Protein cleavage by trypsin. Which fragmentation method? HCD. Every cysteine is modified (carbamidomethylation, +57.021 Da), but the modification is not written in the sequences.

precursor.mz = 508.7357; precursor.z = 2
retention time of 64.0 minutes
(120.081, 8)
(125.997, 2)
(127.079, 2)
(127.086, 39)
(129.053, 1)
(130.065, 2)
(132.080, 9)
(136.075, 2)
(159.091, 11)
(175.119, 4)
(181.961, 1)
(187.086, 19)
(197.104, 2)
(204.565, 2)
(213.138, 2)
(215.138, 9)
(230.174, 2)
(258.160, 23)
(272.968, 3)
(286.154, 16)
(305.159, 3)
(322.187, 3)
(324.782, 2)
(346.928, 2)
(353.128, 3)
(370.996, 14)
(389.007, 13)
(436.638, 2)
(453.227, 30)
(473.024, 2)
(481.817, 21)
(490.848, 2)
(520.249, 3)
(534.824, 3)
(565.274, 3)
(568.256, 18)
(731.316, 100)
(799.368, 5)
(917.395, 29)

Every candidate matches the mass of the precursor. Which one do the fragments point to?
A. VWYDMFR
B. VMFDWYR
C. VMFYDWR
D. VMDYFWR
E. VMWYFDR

VWYDMFR, candidate A. Matched b and y ions: 7 for A, 2 for B, 2 for C, 2 for D and 2 for E.

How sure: 0.99
What each peak is:
731.316	y5
453.227	y3
917.395	y6
258.160	a2
568.256	y4
286.154	b2
159.091	imm(W)
120.081	imm(F)
175.119	y1
322.187	y2
305.159	y2-NH3
136.075	imm(Y)